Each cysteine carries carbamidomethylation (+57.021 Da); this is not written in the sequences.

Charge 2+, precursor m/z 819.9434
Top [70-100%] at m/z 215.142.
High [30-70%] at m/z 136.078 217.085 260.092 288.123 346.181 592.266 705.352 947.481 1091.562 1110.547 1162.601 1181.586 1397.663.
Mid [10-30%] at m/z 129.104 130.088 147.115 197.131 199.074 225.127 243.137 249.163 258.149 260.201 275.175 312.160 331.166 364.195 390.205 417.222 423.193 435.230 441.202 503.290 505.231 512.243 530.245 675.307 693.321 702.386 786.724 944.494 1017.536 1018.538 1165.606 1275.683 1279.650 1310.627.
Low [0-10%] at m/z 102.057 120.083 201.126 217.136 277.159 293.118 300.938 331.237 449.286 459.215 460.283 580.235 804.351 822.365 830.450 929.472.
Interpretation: LSYLAFNQNQEALK
Est. probability: 99%
Theoretical neutral mass: 1637.8413 Da
Mass error: +18.9 ppm
Share of listed intensity explained: 29%
Bonds covered: 11 of 13
Order taken from the database: L1-S2, N9-Q10
Marked peaks:
ion	m/z
immonium E	102.057
immonium F	120.083
y(1)-H2O	129.104
y(1)-NH3	130.088
immonium Y	136.078
y(1)	147.115
b(2)	201.126
y(2)	260.201
y(3)	331.237
b(3)-H2O	346.181
b(3)	364.195
internal SYLA	435.230
y(4)	460.283
y(6)	702.386
y(7)	830.450
y(8)	944.494
y(9)	1091.562
y(10)	1162.601
y(11)	1275.683
Apparently also in the isolation window: EISEAYEILSDDQK [z=2] - b(2) 243.137, y(2) 275.175, y(3) 390.205, b(4) 459.215, y(4) 505.231, y(5) 592.266, b(6) 693.321, y(6) 705.352, b(7) 822.365, y(8) 947.481, y(9) 1110.547, y(10) 1181.586, y(11) 1310.627, y(12) 1397.663

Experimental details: Sample details: material: bacterial cells; medium: meat simulation medium; time: exponential growth phase. Enzyme: trypsin. Which instrument and fragmentation? Q Exactive HF-X and HCD.